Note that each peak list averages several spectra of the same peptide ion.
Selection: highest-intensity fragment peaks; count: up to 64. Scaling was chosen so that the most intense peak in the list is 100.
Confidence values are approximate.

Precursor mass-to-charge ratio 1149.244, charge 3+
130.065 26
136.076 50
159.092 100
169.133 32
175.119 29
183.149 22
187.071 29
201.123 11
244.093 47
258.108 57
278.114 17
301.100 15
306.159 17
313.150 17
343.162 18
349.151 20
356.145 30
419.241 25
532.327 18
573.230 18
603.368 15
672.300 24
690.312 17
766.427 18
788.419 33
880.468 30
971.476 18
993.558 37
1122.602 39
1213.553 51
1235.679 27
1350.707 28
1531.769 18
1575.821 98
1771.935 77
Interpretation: GEAM(+15.99)PIAPGDGYTVWLPVPQDLELNYALLMR
P(correct): 0.98
Mods: oxidation on M4; Formula: C157H241N37O46S2; Matched intensity: 73%; From protein: tRNA hydroxylation protein P (trhP, P76403); Position in protein: 410-440
Assignments:
175.119 y1 +R
306.159 y2 +M
419.241 y3 +L
532.327 y4 +L
603.368 y5 +A
766.427 y6 +Y
880.468 y7 +N
993.558 y8 +L
1122.602 y9 +E
1235.679 y10 +L
1350.707 y11 +D
1575.821 y13 +PQ
788.419 y13^2
1771.935 y15 +PV
187.071 b2 +GE
258.108 b3 +A
201.123 internal TV
244.093 internal QD
278.114 internal NY
349.151 internal NYA
136.076 imm Y
159.092 imm W

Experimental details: The material is from Escherichia coli. The fragments were produced by HCD.